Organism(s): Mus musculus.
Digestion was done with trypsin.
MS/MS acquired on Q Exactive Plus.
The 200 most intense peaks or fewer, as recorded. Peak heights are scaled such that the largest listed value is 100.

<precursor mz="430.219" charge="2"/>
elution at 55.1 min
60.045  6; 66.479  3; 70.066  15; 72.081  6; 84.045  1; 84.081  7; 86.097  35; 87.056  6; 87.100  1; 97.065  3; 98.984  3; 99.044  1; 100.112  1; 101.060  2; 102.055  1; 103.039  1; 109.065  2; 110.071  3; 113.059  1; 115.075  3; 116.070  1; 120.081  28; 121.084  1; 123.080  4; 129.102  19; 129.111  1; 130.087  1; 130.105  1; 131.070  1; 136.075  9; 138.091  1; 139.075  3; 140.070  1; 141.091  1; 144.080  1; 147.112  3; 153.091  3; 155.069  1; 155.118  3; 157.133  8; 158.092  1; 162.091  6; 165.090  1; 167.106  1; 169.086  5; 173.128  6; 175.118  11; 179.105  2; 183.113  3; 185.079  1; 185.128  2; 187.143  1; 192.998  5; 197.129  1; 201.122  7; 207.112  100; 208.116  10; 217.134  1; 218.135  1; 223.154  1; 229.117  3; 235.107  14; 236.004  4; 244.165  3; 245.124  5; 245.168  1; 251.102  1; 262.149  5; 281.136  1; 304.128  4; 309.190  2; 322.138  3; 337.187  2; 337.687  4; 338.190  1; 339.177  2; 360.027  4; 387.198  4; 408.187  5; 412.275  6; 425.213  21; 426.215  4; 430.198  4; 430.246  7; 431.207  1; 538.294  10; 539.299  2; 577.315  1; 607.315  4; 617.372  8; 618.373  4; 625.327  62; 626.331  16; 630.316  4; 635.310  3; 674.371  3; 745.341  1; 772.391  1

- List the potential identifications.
  SFSLYSR (confidence 99%)

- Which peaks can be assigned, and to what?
  m/z 207.112: a2
m/z 625.327: y5
m/z 86.097: immonium L/I
m/z 120.081: immonium F
m/z 425.213: y3
m/z 626.331: y5 isotope
m/z 235.107: b2
m/z 175.118: y1
m/z 538.294: y4
m/z 208.116: a2 isotope
m/z 136.075: immonium Y
m/z 201.122: internal SL
m/z 60.045: a1
m/z 173.128: internal SL-CO
m/z 262.149: y2
m/z 245.124: y2-NH3
m/z 408.187: y3-NH3
m/z 304.128: b3-H2O
m/z 607.315: y5-H2O
m/z 426.215: y3 isotope
m/z 183.113: internal SL-H2O
m/z 322.138: b3
m/z 539.299: y4 isotope
m/z 87.100: immonium L/I isotope
m/z 158.092: y1-NH3
m/z 251.102: internal YS
m/z 121.084: immonium F isotope
m/z 772.391: y6

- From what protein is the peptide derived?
  F-box only protein 31 (Fbxo31, Q3TQF0), residues 473 to 479; it is shared, with other genes numbering 1.